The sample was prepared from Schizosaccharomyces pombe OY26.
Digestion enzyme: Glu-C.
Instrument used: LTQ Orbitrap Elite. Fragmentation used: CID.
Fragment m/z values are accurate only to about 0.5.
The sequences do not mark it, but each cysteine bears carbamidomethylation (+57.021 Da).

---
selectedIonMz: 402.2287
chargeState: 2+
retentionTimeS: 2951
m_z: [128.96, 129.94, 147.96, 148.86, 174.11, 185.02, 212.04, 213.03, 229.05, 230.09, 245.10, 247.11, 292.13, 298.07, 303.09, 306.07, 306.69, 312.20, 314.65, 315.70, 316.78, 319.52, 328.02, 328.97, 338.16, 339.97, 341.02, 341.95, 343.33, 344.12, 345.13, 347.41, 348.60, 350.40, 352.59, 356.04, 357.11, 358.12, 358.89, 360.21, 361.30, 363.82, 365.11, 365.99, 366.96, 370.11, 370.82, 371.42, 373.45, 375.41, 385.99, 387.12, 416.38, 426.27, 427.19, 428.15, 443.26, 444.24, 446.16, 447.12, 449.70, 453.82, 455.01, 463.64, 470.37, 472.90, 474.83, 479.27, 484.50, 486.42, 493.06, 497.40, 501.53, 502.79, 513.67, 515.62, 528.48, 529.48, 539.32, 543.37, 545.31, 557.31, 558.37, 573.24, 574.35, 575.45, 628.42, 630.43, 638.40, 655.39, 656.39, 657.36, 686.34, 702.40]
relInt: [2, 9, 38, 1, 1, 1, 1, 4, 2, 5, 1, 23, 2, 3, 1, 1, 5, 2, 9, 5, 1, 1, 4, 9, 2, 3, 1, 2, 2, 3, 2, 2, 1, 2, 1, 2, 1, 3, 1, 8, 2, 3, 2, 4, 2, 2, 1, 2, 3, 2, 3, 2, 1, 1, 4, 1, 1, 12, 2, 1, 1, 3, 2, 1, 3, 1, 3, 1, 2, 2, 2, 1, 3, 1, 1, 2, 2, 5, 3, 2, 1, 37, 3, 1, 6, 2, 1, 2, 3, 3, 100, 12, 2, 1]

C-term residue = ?
Glutamate, symbol E.

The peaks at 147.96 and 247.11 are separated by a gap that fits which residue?
The gap is 99.15, which matches valine (V), residue mass 99.07.

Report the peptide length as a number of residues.
7 residues long.

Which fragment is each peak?
147.96 y1, 213.03 b2-NH3, 230.09 b2, 247.11 y2, 328.97 b6²⁺, 360.21 y3, 361.30 y3 iso1, 427.19 b4-NH3, 428.15 b4-NH3 iso1, 444.24 b4, 539.32 b5-H2O, 557.31 b5, 558.37 b5 iso1, 574.35 y5, 575.45 y5 iso1, 638.40 b6-H2O, 656.39 b6, 657.36 b6 iso1

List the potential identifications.
TKDVLVE, very strong

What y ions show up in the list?
y1, y2, y3 and y5.

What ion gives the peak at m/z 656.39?
For m/z 656.39, the assignment is b6: the first 6 residues (TKDVLV), charge 1+.

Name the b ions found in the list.
b2, b4, b5 and b6.